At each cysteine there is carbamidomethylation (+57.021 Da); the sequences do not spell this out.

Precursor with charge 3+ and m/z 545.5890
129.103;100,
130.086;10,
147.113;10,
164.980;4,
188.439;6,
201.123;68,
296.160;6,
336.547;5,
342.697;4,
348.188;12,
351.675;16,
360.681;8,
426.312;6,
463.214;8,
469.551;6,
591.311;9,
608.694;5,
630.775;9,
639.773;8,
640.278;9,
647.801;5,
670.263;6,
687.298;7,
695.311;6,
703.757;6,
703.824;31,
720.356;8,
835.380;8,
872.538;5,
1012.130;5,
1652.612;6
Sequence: DIKEENADEKDSNK
ID confidence: 0.99
PTMs: none | Molecular formula: C65H107N19O30 | Calculated monoisotopic mass: 1633.7431 Da | Cleavages seen: 8 of 13 | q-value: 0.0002 | Observed mass: 1633.745 Da
Peak identities:
- 147.113: y1
- 348.188: y3
- 463.214: y4
- 591.311: y5
- 296.160: y5^2+
- 720.356: y6
- 360.681: y6^2+
- 835.380: y7
- 639.773: y11^2+
- 703.824: y12^2+
- 469.551: y12^3+
- 129.103: y1-H2O
- 130.086: y1-NH3
- 351.675: y6-H2O^2+
- 630.775: y11-H2O^2+
- 695.311: y12-NH3^2+
- 201.123: a2
- 640.278: y11^2+ M+1

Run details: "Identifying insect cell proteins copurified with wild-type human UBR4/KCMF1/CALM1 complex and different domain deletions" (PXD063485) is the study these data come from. Species sampled: Trichoplusia ni. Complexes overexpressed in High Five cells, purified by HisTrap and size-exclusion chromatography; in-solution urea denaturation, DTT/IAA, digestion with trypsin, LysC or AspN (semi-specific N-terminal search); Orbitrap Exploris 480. Recorded for this sample: strain: High Five cells; material: purified recombinant human UBR4/KCMF1/CALM1 complex with copurified insect proteins; extract: HisTrap affinity and size-exclusion purification. The proteins were cleaved with Asp-N. Instrument: Orbitrap Exploris 480; fragmentation: HCD.